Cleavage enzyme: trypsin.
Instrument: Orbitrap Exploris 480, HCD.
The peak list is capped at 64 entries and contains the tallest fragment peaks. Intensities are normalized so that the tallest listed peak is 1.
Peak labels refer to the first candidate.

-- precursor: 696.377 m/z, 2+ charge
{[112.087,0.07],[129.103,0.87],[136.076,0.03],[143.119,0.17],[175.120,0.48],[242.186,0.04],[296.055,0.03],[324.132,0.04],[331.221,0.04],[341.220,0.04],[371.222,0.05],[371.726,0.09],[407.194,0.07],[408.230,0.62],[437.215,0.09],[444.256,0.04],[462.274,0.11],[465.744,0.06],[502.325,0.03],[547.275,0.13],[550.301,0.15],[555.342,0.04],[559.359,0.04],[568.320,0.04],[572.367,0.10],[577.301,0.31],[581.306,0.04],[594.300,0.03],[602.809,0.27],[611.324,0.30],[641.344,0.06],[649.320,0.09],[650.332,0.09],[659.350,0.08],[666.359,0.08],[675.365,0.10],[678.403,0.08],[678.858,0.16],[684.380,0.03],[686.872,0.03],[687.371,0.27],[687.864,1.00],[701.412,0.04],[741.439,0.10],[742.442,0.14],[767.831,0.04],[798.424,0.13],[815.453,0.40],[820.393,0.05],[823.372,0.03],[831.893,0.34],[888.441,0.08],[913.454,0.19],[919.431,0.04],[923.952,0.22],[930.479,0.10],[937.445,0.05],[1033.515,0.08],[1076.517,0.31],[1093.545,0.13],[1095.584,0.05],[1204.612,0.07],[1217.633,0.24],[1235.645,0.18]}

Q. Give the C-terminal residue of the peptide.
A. R (arginine).

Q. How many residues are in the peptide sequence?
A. 11 residues in total.

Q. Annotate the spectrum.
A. 175.120 is y1, 331.221 is y2, 572.367 is y4, 701.412 is y5, 815.453 is y6, 408.230 is y6++, 930.479 is y7, 465.744 is y7++, 1093.545 is y8, 547.275 is y8++, 611.324 is y9++, 462.274 is b4, 577.301 is b5, 820.393 is b7, 1217.633 is b10, 555.342 is y4-NH3, 684.380 is y5-NH3, 798.424 is y6-NH3, 913.454 is y7-NH3, 1076.517 is y8-NH3, 1204.612 is y9-NH3, 602.809 is y9-NH3++, 659.350 is y10-NH3++, 143.119 is a2, 687.371 is parent-H2O++, 687.864 is parent-NH3++, 242.186 is int IK, 407.194 is int KYD, 112.087 is R-NH3 immonium, 136.076 is Y immonium

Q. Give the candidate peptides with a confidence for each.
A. GIKYDNEQIRR, probability 0.99